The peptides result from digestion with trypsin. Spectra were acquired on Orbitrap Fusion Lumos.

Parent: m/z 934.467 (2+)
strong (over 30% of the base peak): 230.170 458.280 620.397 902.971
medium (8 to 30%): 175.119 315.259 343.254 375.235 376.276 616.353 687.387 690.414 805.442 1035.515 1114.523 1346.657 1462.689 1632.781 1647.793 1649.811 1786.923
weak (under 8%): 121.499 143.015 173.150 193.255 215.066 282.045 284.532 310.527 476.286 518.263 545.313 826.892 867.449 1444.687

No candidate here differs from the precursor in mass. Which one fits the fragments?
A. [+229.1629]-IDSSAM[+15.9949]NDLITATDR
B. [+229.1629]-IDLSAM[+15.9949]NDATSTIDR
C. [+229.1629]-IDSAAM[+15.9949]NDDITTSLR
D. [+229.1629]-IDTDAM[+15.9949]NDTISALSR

C, [+229.1629]-IDSAAM[+15.9949]NDDITTSLR. The counts of b and y ions that match are 4 for A, 3 for B, 10 for C and 4 for D.

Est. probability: 0.99
Fragment assignments: 175.119 y1, 230.170 whole tag, 315.259 a1, 343.254 b1, 375.235 y3, 458.280 b2, 476.286 y4, 545.313 b3, 616.353 b4, 687.387 b5, 690.414 y6, 805.442 y7, 1114.523 b9-CH4SO, 1346.657 y13-CH4SO